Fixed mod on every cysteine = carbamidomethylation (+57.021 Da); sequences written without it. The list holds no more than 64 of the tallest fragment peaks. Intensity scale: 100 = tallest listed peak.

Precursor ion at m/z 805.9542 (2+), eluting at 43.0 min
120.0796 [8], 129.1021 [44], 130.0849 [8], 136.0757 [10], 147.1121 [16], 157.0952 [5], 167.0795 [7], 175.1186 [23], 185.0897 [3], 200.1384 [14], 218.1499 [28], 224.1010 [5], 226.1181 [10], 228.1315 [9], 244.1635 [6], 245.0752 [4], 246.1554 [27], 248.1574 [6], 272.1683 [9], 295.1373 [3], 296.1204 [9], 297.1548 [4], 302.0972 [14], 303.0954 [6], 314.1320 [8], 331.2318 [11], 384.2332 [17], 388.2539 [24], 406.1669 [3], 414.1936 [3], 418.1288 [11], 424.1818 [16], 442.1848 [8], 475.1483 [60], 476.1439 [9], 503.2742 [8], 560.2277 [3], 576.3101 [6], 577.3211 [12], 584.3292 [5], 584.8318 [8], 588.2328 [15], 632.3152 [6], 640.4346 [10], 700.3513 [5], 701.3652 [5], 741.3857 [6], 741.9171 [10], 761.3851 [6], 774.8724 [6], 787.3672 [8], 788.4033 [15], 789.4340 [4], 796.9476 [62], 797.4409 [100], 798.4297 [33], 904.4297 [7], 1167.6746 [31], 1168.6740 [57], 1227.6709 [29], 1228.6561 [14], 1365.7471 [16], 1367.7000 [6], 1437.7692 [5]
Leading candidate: QVRPLLSLNQSEAR
P(correct): 90%
Mods: none | Precursor mass error: +2.4 ppm | Share of listed intensity explained: 32% | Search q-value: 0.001 | Taxon: Nasonia vitripennis | Precursor neutral mass: 1609.894 Da
Matched peaks: 175.1186 y1+ | 200.1384 a2+ | 228.1315 b2+ | 246.1554 y2+ | 384.2332 b3+ | 741.9171 y13++ | 796.9476 precursor-H2O++ | 797.4409 precursor-NH3++ | 1227.6709 y11+ | 1365.7471 b12+

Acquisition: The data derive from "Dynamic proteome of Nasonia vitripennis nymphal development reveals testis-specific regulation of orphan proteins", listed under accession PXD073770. Species of origin: Nasonia vitripennis. Proteolysis: trypsin. The peptides were measured on Q Exactive HF.